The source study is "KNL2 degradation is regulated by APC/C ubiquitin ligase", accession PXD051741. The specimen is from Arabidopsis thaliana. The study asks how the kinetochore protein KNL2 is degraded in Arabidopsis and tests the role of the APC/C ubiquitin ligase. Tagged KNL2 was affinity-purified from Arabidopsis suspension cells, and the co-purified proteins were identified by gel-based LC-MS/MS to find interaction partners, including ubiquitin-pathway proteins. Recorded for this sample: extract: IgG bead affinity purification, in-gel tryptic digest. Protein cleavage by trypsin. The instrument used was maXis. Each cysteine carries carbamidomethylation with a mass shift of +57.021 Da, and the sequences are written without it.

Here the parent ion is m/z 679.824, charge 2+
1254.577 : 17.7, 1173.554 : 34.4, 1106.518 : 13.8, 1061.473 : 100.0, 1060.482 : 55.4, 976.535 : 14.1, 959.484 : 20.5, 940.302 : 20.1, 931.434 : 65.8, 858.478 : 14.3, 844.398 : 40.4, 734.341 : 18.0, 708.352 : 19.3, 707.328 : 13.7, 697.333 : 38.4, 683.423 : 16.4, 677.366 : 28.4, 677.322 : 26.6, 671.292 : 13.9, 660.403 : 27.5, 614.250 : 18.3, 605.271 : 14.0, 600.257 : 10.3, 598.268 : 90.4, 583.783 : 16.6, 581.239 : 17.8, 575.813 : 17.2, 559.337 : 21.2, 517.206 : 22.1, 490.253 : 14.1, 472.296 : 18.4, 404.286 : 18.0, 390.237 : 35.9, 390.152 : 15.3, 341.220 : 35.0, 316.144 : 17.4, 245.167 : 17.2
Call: NALESFVYEMR (99%)
Elemental formula: C60H91N15O19S | Calculated mass: 1357.6336 Da | Backbone bonds with an ion: 6 of 10 | Neutral mass: 1357.633 Da | Residues whose order the peaks leave open: N1-A2, Y8-R11
What each peak is: 581.239 [y4-17] | 598.268 [y4] | 697.333 [y5] | 844.398 [y6] | 931.434 [y7] | 1060.482 [y8] | 1173.554 [y9]